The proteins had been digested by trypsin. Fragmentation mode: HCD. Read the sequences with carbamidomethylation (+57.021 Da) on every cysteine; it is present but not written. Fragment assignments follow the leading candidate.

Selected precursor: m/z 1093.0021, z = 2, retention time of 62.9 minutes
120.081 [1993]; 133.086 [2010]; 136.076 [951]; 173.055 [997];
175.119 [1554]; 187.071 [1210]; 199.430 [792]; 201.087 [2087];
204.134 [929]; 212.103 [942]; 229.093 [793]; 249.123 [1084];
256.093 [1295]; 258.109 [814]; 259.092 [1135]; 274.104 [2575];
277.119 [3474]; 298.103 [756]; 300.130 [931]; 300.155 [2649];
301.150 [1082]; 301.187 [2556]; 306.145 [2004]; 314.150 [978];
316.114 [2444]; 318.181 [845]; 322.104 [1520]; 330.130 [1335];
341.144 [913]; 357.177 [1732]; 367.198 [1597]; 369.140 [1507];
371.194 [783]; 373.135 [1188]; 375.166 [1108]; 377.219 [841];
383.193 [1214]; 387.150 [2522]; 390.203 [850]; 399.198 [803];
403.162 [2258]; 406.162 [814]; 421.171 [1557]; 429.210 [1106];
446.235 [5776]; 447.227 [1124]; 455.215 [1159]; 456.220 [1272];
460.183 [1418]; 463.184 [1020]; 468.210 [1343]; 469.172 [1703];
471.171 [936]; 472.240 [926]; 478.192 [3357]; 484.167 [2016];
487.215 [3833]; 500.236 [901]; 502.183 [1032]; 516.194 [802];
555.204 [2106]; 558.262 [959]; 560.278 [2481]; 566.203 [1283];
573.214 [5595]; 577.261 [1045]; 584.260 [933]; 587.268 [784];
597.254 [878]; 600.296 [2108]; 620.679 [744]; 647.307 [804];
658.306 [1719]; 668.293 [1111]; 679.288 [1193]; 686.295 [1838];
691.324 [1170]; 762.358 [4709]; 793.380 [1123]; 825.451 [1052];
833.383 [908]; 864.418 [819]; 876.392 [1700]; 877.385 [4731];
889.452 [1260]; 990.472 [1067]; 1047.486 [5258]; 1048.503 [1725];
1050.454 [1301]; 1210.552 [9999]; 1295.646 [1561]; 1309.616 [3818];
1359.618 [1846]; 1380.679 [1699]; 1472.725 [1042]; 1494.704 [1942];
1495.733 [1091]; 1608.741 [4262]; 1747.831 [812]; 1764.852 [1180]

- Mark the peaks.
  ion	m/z
y1	175.119
y4	446.235
y5	560.278
y6	691.324
y7	762.358
y8	877.385
y9	990.472
y10	1047.486
y11	1210.552
y12	1309.616
y15	1608.741
y17	1764.852
b1	173.055
b2	274.104
b3	421.171
b4	478.192
b5	577.261
b8	876.392
y4-NH3	429.210
b2-H2O	256.093
b3-H2O	403.162
b4-H2O	460.183
int. DA	187.071
int. NP	212.103
int. NN	229.093
int. TF	249.123
int. NNA	300.130
int. IDA	300.155
int. TFG	306.145
int. GIDA	357.177
int. VNNA	399.198
immonium F	120.081
immonium Y	136.076

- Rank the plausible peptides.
  (carb)-ETFGVNNAVYGIDAMNPSSR (secure)

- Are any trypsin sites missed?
  Missed cleavages: none.